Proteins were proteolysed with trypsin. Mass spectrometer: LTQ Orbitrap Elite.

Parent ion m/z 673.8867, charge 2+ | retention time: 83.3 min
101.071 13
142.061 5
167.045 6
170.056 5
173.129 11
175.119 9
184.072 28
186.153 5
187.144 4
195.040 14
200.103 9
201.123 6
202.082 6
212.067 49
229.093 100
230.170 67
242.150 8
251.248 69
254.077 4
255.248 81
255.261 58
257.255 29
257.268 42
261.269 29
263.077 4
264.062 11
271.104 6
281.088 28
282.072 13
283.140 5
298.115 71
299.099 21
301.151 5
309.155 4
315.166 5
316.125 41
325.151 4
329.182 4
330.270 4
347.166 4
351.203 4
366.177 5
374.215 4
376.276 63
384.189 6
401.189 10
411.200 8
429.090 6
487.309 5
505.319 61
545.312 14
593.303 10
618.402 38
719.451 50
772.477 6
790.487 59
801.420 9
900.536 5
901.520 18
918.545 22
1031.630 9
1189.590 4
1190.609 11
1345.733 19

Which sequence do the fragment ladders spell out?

Precursor m/z = 673.8867, charge = 2+, neutral mass = 1345.759 Da.

From the C-terminus, the y series, with water plus one proton (19.018) as its origin:
y1 376.276: +357.258 = K(+229.16)
y2 505.319: +129.043 = E
y3 618.402: +113.083 = L/I
y4 719.451: +101.049 = T
y5 790.487: +71.036 = A
y6 918.545: +128.058 = Q
y7 1031.630: +113.085 = L/I
What is left from the last y ion to MH+: 315.14 = maybe E + W; order not shown

Starting from a proton (1.007), the b series reads from the N-terminus:
b2 229.093: +228.086 = maybe M + P, or N + N; order not shown
b3 316.125: +87.032 = S

These steps get as far as [228.086]SLQATLEK(tmt), leaving the gaps open. Mass does not tell L from I, so L stands for either.

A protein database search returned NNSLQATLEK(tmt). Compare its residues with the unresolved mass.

228.086 Da is NN, whose residues add up to 228.086.
Calculated mass 1345.740 Da; observed 1345.759 Da.

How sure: 90%
Explained peaks:
101.071,imm(Q)
173.129,SL-CO internal
184.072,NS-H2O internal
200.103,QA internal
201.123,SL internal
202.082,NS internal
212.067,b2-NH3
229.093,b2
230.170,cleaved tag
242.150,LQ internal
283.140,QAT-H2O internal
298.115,b3-H2O
299.099,b3-NH3
301.151,QAT internal
315.166,NSL internal
316.125,b3
329.182,SLQ internal
376.276,y1
411.200,b4-H2O
487.309,y2-H2O
505.319,y2
618.402,y3
719.451,y4
772.477,y5-H2O
790.487,y5
900.536,y6-H2O
901.520,y6-NH3
918.545,y6
1031.630,y7